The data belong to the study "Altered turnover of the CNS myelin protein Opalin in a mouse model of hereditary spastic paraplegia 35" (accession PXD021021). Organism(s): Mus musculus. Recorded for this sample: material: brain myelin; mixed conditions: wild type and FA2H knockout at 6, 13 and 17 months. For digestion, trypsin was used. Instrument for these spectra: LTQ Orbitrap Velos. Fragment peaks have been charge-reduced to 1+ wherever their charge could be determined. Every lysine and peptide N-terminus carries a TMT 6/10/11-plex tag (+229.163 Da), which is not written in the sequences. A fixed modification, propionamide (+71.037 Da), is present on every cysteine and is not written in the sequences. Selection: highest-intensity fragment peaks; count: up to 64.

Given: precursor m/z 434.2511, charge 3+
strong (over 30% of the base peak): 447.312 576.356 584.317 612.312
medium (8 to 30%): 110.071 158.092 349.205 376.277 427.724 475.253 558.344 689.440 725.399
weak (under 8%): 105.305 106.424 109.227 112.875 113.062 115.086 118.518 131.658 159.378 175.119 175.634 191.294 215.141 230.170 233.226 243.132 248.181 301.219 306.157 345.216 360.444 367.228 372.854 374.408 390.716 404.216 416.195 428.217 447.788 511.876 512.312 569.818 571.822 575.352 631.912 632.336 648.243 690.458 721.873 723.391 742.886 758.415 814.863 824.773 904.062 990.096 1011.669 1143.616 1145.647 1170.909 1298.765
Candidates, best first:
1. CAHIEAK (confidence 99%)
Modified residues: only the fixed ones; Formula: C51[13C]8H99N13[15N]2O15S; Theoretical neutral mass: 1299.7375 Da; Precursor mass error: -4.6 ppm; Intensity explained: 73%; Backbone bonds with an ion: 6 of 6; Source protein: Nucleosome assembly protein 1-like 4 (Nap1l4, Q78ZA7); Organism: Mus musculus; Observed mass: 1299.731 Da
Fragment matches: H immonium = 110.071 | internal IE-CO = 215.141 | tag ion = 230.170 | internal IE = 243.132 | y1 = 376.277 | b1 = 404.216 | b5²⁺ = 427.724 | y2 = 447.312 | b2 = 475.253 | y3-H2O = 558.344 | y3 = 576.356 | a3 = 584.317 | b3 = 612.312 | y4 = 689.440 | b4 = 725.399